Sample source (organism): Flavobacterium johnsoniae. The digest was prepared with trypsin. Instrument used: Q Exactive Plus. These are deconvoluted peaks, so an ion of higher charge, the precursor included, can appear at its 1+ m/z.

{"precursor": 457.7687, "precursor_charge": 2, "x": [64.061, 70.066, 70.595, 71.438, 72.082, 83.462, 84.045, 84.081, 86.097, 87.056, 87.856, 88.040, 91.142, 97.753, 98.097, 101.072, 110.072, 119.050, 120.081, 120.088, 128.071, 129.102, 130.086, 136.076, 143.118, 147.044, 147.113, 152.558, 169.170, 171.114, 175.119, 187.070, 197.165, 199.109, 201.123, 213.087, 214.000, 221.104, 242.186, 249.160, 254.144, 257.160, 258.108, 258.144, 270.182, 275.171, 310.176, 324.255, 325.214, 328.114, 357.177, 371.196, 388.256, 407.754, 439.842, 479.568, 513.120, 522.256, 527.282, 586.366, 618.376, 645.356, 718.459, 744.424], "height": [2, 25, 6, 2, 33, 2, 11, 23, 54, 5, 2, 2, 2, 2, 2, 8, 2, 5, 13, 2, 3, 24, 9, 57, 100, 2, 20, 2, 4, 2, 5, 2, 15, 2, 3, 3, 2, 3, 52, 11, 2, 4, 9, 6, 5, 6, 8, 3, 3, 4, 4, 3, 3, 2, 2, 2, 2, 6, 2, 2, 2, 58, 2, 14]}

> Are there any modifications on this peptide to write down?
Yes, the peptide is modified: carbamidomethylation on the N-terminus.

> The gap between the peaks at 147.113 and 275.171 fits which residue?
For a gap of 128.058, the match is glutamine (Q), with residue mass 128.059.

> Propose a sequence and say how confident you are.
{"(cam)-LVGEALQK": "good, 90%"}

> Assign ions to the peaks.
[(72.082, "immonium V"), (84.045, "immonium E-H2O"), (84.081, "immonium K-NH3"), (86.097, "immonium L/I"), (101.072, "immonium Q"), (129.102, "y1-H2O"), (130.086, "y1-NH3"), (143.118, "a1"), (147.113, "y1"), (171.114, "b1"), (187.070, "int(GE)"), (242.186, "a2"), (257.160, "y2-H2O"), (258.108, "int(GEA)"), (258.144, "y2-NH3"), (270.182, "b2"), (275.171, "y2"), (357.177, "int(VGEA)"), (371.196, "int(GEAL)"), (388.256, "y3"), (527.282, "b5"), (645.356, "y6"), (744.424, "y7")]

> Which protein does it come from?
Tetratricopeptide repeat-containing protein (SAMN05444388_105333, A0A1M5PDG3), residues 287 to 294; it is shared, with other genes numbering 1.

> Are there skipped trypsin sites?
The peptide contains none.

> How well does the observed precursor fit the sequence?
Taking 457.7689 as the calculated m/z, the error equals -0.5 ppm.